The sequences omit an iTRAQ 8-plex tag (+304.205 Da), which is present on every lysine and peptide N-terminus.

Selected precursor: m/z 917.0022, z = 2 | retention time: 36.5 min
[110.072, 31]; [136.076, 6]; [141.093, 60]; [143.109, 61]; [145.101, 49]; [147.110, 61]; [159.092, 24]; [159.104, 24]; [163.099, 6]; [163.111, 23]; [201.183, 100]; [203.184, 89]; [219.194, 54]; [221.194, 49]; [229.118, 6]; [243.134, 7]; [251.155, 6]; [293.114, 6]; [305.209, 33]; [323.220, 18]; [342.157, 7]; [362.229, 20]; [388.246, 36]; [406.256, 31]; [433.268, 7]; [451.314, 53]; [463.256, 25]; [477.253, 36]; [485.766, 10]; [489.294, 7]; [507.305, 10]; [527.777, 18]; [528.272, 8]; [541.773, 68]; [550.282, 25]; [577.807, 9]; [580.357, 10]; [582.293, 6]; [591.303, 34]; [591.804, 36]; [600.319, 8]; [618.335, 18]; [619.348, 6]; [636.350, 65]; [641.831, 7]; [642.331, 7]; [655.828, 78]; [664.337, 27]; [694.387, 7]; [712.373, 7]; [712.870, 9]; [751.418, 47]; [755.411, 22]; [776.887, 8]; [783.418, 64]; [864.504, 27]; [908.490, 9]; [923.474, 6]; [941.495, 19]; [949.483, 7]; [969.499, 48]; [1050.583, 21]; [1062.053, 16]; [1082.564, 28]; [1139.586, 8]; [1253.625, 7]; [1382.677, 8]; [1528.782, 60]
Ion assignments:
- 159.092: imm(W)
- 305.209: cleaved tag
- 406.256: b1+
- 451.314: y1+
- 489.294: b2-H2O+
- 507.305: b2+
- 580.357: y2+
- 618.335: b3-H2O+
- 636.350: b3+
- 694.387: y3+
- 751.418: y4+
- 783.418: b4+
- 864.504: y5+
- 908.490: parent-NH3++
- 941.495: a5+
- 969.499: b5+
- 1050.583: y6+
- 1082.564: b6+
- 1139.586: b7+
- 1253.625: b8+
- 1382.677: b9+
Leading candidate: TTEFWLGNEK - 99%
Monoisotopic mass: 1831.9930 Da | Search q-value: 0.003 | Neutral mass: 1831.990 Da | Peptide ends: one end was not made by the enzyme | Order not shown by the fragments: none

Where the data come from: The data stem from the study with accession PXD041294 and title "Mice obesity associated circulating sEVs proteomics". The study asks how obesity changes the protein cargo of circulating small extracellular vesicles (sEVs) and how this affects breast cancer. Plasma sEVs from C57BL/6 mice fed a high fat diet or a matched control diet (4 female and 4 male each) were profiled by iTRAQ 8-plex quantitative proteomics, with all groups pooled into one labelled mixture. Plasma/serum diluted in PBS, differential centrifugation, ultracentrifugation at 160,000 x g with 0.22 µm filtration to isolate sEVs; trypsin digestion, iTRAQ 8-plex labelling, two-dimensional LC, Q Exactive Orbitrap DDA top 20. Recorded for this sample: organism: Mus musculus; strain: C57BL/6; material: circulating small extracellular vesicles from blood; extract: ultracentrifugation-purified small extracellular vesicles, tryptic peptides; diet: control diet and high fat diet samples mixed (iTRAQ). Digestion: trypsin. MS/MS acquired on Q Exactive.